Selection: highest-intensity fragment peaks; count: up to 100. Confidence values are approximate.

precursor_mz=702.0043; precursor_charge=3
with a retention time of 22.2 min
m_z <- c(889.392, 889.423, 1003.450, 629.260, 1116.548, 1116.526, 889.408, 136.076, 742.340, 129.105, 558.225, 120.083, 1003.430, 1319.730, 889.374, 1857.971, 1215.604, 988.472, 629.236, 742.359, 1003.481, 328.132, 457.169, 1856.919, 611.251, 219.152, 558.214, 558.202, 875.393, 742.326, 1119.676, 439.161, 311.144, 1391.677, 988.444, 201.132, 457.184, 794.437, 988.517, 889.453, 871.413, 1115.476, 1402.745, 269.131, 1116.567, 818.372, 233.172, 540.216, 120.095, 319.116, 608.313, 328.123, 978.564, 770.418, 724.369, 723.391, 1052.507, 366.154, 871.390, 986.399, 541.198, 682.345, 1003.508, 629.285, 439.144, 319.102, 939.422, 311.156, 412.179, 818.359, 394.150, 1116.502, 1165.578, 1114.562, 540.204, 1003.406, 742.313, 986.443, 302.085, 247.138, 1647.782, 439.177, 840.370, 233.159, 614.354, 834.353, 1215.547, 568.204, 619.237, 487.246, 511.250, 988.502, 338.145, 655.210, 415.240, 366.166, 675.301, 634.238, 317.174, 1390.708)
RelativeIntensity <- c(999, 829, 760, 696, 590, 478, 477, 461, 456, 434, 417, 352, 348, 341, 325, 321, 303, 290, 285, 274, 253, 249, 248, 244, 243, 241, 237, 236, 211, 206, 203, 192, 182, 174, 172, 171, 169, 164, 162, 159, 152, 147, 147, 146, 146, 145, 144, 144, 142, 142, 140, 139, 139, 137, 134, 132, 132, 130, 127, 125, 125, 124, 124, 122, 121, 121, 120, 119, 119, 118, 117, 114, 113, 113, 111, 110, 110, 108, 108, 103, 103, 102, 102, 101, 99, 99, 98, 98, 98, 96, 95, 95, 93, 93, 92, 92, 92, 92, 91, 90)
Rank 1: LKEM(ox)DNAGQLVFLATEGDH
Estimated probability: 99%
Next best: none close
Modified residues: oxidation on M4 | Formula: C90H142N24O32S | Monoisotopic mass: 2102.9943 Da | Matched intensity: 28% | Backbone bonds with an ion: 10 of 18 | Species: Homo sapiens
Peak labels:
imm(F) 120.083
y3 328.123
y4-H2O 439.161
y4 457.169
y5-H2O 540.204
y5 558.214
b11++ 608.313
y6-H2O 611.251
y6 629.260
y7 742.340
b7 818.372
y8-H2O 871.390
b8 875.393
y8 889.408
b9-NH3 986.443
y9 988.472
b9 1003.450
precursor++ 1052.507
b10 1116.526
b11 1215.604

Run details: The sample comes from Homo sapiens. Sample conditions: run type: fraction series; strain: IHW09090; material: HLA-homozygous B lymphoblastoid cells; medium: RPMI with 15% fetal bovine serum and sodium pyruvate; extract: HLA-DQ-bound peptides (SPVL3 antibody affinity eluate); fraction: RP-HPLC fraction 23. Prep note: protease digestion skipped. Instrument for these spectra: TripleTOF 5600.